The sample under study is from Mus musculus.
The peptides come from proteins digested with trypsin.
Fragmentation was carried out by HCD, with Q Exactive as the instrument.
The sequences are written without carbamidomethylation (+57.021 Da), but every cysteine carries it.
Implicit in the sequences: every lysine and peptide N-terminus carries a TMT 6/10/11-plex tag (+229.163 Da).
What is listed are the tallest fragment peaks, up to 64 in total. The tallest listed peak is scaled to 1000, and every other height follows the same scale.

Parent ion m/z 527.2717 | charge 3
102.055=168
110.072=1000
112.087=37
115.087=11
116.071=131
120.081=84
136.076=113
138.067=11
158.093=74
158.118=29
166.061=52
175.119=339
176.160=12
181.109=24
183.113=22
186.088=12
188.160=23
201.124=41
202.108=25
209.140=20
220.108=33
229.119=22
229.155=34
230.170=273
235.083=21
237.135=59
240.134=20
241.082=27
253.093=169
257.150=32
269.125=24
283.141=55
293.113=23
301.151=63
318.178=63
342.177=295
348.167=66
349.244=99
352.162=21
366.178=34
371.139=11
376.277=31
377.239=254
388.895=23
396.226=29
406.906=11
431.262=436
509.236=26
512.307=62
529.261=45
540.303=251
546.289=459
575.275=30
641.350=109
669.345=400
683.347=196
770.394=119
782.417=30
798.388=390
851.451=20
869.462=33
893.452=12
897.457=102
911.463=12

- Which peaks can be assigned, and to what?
  y1 = 175.12, y2 = 318.18, y3 = 431.26, y4 = 546.29, y5 = 683.35, y5(2+) = 342.18, y6 = 782.42, y7 = 911.46, b1 = 377.24, b2 = 540.30, b3 = 669.35, b4 = 798.39, b5 = 897.46, b7(2+) = 575.28, y1-NH3 = 158.09, y2-NH3 = 301.15, y4-NH3 = 529.26, y7-H2O = 893.45, a1 = 349.24, a2 = 512.31, a3 = 641.35, a4 = 770.39, a5 = 869.46, int(EV-CO) = 201.12, int(VH-CO) = 209.14, int(EV) = 229.12, int(LE[+14.0157]-CO) = 229.16, int(VH) = 237.14, int(HD) = 253.09, int(LE[+14.0157]) = 257.15, int(YE) = 293.11, int(EVH-H2O) = 348.17, int(VHD) = 352.16, int(EVH) = 366.18, int(HDLE[+14.0157]) = 509.24, imm E = 102.06, imm H = 110.07, imm R-NH3 = 112.09, imm F = 120.08, imm Y = 136.08, intact tag = 230.17

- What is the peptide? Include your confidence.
  FYEEVHDLE[+14.0157]R
Reliability: 90%
Close rivals: n/a

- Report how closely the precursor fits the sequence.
  Theory gives m/z 527.2700; the error is then +3.3 ppm.